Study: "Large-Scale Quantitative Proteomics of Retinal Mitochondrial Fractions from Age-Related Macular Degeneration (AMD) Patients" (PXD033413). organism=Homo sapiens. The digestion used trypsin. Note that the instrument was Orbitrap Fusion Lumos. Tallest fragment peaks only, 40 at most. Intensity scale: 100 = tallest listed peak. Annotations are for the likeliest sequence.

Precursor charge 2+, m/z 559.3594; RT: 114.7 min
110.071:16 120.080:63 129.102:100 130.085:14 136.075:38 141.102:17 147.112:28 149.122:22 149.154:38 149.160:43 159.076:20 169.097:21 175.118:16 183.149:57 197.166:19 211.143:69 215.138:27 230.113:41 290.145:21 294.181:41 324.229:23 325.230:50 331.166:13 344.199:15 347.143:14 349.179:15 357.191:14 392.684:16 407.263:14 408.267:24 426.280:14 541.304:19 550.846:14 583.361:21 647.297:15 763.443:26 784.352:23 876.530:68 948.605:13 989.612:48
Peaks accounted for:
| m/z | ion |
|---|---|
| 147.112 | y1 +K |
| 294.181 | y2 +F |
| 407.263 | y3 +L |
| 763.443 | y6 +GWL |
| 876.530 | y7 +L |
| 989.612 | y8 +L |
| 129.102 | y1-H2O |
| 130.085 | y1-NH3 |
| 550.846 | prec-NH3^2 |
| 357.191 | int LGW |
| 120.080 | imm(F) |
Top candidate: KLLGWLLFK
Certainty: 99%
Monoisotopic mass: 1116.7059 Da
Mass error: -1.5 ppm
Explained intensity: 37%
Bond coverage: 6 of 8
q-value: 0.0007
Taxon: Homo sapiens
Precursor neutral mass: 1116.704 Da
Residues whose order the peaks leave open: G4-L6